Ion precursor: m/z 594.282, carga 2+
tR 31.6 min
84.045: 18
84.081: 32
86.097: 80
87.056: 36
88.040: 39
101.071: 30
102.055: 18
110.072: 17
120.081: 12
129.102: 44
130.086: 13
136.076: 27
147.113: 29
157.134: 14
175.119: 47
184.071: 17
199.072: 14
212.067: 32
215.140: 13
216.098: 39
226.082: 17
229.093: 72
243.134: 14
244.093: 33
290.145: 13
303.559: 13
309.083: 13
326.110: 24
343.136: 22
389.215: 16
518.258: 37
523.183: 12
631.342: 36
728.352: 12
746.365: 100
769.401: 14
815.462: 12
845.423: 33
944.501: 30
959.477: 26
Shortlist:
* NNNVDIEVDR, probability 90%
PTMs: none; Molecular formula: C47H78N16O20; Monoisotopic mass: 1186.5578 Da; Matched intensity: 58%; Cleavages seen: 8 of 9; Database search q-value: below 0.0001; Source protein: Cordon-bleu WH2 repeat protein like 1 (COBLL1, A0A3Q1NNE9); Protein positions: 629-638
Labelled peaks:
84.045: 18 (immonium E-H2O)
84.081: 32 (n/a)
86.097: 80 (immonium L/I)
87.056: 36 (a1)
88.040: 39 (immonium D)
101.071: 30 (n/a)
102.055: 18 (immonium E)
110.072: 17 (n/a)
120.081: 12 (n/a)
129.102: 44 (n/a)
130.086: 13 (n/a)
136.076: 27 (n/a)
147.113: 29 (n/a)
157.134: 14 (n/a)
175.119: 47 (y1)
184.071: 17 (n/a)
199.072: 14 (n/a)
212.067: 32 (b2-NH3)
215.140: 13 (int IE-CO)
216.098: 39 (n/a)
226.082: 17 (n/a)
229.093: 72 (b2)
243.134: 14 (int IE)
244.093: 33 (n/a)
290.145: 13 (y2)
303.559: 13 (n/a)
309.083: 13 (n/a)
326.110: 24 (b3-NH3)
343.136: 22 (b3)
389.215: 16 (y3)
518.258: 37 (y4)
523.183: 12 (n/a)
631.342: 36 (y5)
728.352: 12 (y6-H2O)
746.365: 100 (y6)
769.401: 14 (n/a)
815.462: 12 (n/a)
845.423: 33 (n/a)
944.501: 30 (n/a)
959.477: 26 (y8)

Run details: The sample comes from Bos taurus. Recorded for this sample: strain: German Holstein; material: kidney cortex and medulla; medium: total mixed ration, 15% crude protein. Digestion was done with trypsin. What were the spectra measured on? Q Exactive HF.